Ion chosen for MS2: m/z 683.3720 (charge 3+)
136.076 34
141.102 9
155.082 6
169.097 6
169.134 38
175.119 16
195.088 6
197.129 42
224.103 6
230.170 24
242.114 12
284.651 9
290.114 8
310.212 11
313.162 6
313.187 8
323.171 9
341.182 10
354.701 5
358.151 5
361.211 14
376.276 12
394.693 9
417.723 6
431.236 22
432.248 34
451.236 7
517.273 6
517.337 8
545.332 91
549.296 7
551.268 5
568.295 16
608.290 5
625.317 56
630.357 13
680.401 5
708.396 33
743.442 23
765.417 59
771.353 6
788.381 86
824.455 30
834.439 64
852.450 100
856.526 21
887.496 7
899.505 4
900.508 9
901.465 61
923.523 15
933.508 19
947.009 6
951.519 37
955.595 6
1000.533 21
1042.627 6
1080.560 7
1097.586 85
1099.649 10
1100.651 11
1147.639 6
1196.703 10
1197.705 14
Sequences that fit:
1) [TMT6plex]-MALYGSVPVIYGHGAQR (99%)
Modified residues: a TMT 6/10/11-plex tag on the N-terminus | Monoisotopic mass: 2047.0876 Da | Intensity explained: 83% | Bonds covered: 14 of 16 | Source protein: Glucosidase II subunit alpha (GCS2alpha, Q7KMM4) | Location: 273-289 | Order taken from the database: G14-Q16
Interpreted peaks: 852.45 = b(6); 545.33 = b(3); 788.38 = y(7); 1097.59 = y(10); 834.44 = b(6)-H2O; 901.47 = y(8); 765.42 = b(5); 625.32 = y(6); 197.13 = internal VP; 169.13 = internal VP-CO; 951.52 = b(7); 432.25 = b(2); 136.08 = immonium Y; 708.40 = b(4); 824.46 = a(6); 230.17 = cleaved tag; 431.24 = y(4); 1000.53 = y(9); 933.51 = b(7)-H2O; 175.12 = y(1); 568.30 = y(5); 923.52 = a(7); 361.21 = b(1); 310.21 = internal PVI; 341.18 = internal GSVP; 284.65 = y(5)++; 394.69 = y(7)++; 517.34 = a(3); 549.30 = y(10)++; 451.24 = y(8)++; 1080.56 = y(10)-NH3; 1147.64 = b(9); 313.16 = y(6)++; 195.09 = internal GH; 771.35 = y(7)-NH3; 608.29 = y(6)-NH3; 680.40 = a(4); 358.15 = internal YGH; 551.27 = y(5)-NH3

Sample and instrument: Species of origin: Drosophila melanogaster. Experimental condition: run type: fraction series; strain: w1118; material: thorax (skeletal muscle), male; mixed conditions: age 1 week and 8 weeks; fraction: 14. The digest was prepared with trypsin. Acquisition details: instrument Orbitrap Fusion, fragmentation HCD.